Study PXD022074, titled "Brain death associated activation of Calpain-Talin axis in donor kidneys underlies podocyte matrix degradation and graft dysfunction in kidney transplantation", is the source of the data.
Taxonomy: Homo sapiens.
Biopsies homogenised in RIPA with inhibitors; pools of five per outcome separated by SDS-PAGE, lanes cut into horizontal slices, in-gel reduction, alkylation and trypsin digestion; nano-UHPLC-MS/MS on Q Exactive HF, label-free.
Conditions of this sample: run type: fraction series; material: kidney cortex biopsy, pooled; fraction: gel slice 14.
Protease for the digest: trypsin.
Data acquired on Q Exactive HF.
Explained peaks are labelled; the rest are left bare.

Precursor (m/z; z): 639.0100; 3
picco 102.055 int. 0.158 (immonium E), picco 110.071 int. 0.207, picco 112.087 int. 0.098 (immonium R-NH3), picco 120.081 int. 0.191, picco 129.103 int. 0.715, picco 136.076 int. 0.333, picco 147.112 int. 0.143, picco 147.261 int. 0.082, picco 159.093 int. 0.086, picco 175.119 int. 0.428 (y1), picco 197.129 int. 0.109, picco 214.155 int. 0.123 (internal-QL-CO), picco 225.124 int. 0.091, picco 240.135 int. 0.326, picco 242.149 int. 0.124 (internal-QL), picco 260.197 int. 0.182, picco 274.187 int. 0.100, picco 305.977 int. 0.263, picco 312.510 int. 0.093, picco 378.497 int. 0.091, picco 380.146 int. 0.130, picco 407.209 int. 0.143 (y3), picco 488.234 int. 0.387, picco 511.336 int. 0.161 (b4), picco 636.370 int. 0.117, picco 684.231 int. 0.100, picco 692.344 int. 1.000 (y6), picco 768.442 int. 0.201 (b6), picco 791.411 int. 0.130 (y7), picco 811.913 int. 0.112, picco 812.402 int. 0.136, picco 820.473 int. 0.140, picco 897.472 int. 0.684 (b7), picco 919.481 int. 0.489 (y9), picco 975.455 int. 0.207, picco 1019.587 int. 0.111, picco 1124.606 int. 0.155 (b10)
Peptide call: RQLLQEEVGAVGVETMR [99%]
Modified residues: none
Molecular formula: C80H139N25O27S
Monoisotopic mass: 1913.9993 Da
Precursor mass error: +4.6 ppm
Share of listed intensity explained: 47%
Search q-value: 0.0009
Protein match: Probable D-lactate dehydrogenase, mitochondrial (LDHD, Q86WU2)
Location: 473-489
Taxon: Homo sapiens
Order not shown by the fragments: R1-L4, Q5-E6, G9-A10, G12-E14, T15-M16